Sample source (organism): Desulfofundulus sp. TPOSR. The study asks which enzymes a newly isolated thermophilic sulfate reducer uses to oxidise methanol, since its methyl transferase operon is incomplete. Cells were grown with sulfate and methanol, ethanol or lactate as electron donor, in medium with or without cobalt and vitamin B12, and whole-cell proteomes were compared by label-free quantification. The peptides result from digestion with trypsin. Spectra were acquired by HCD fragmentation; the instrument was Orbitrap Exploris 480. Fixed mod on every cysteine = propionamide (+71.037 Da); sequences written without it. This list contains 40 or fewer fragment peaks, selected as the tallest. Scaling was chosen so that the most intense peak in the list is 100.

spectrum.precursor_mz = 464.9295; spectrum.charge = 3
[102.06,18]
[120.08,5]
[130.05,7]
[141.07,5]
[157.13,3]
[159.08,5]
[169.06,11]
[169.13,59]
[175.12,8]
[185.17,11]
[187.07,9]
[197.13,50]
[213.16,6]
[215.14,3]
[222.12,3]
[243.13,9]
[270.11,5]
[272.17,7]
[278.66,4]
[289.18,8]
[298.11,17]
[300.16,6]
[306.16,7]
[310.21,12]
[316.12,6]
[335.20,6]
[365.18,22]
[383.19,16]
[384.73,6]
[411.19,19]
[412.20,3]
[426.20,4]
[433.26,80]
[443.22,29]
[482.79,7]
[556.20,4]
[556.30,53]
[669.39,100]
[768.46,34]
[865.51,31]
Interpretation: EGELVPVIIHMR (prob. 99%)
Modifications: none | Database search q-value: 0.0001 | Residues whose order the peaks leave open: E1-G2
Annotated peaks: 102.06 [a1] | 159.08 [a2] | 169.06 [b2-H2O] | 169.13 [internal-VP-CO] | 175.12 [y1] | 185.17 [internal-LV-CO] | 187.07 [b2] | 197.13 [internal-VP] | 213.16 [internal-LV] | 215.14 [internal-EL-CO] | 222.12 [y3++] | 243.13 [internal-EL] | 278.66 [y4++] | 298.11 [b3-H2O] | 300.16 [internal-GEL] | 306.16 [y2] | 310.21 [internal-LVP] | 316.12 [b3] | 335.20 [y5++] | 384.73 [y6++] | 411.19 [b4-H2O] | 426.20 [y3-NH3] | 433.26 [y7++] | 443.22 [y3] | 482.79 [y8++] | 556.30 [y4] | 669.39 [y5] | 768.46 [y6] | 865.51 [y7]